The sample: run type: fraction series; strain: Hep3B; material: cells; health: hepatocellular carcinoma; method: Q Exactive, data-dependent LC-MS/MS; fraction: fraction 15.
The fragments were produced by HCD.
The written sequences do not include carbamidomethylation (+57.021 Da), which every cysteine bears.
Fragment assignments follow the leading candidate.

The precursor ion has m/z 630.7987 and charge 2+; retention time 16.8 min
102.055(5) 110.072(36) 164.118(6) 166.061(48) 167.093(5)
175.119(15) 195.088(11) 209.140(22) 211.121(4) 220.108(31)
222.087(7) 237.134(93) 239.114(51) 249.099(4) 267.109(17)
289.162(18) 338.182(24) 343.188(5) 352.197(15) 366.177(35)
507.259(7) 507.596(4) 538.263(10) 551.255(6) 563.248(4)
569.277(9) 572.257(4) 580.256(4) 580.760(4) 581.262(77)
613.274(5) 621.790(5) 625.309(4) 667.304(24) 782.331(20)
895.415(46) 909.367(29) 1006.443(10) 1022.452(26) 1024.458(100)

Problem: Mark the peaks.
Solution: 175.119 = y1 +R, 338.182 = y2 +Y, 538.263 = y4 +AE, 667.304 = y5 +E, 782.331 = y6 +D, 895.415 = y7 +L, 1024.458 = y8 +E, 581.262 = y9++ +H, 237.134 = b2 +VH, 366.177 = b3 +E, 1006.443 = y8-H2O, 572.257 = y9-H2O++, 209.140 = a2, 621.790 = prec-H2O++, 239.114 = int HE-CO, 249.099 = int HE-H2O, 267.109 = int HE, 102.055 = imm(E), 110.072 = imm(H)

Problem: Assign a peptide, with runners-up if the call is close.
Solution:
1. VHELDEAEYR (prob. 99%)

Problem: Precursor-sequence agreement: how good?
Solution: The calculated m/z is 630.7964, so the error is +3.7 ppm.

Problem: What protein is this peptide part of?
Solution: Proteasome activator complex subunit 1 (PSME1, Q06323), residues 201 to 210.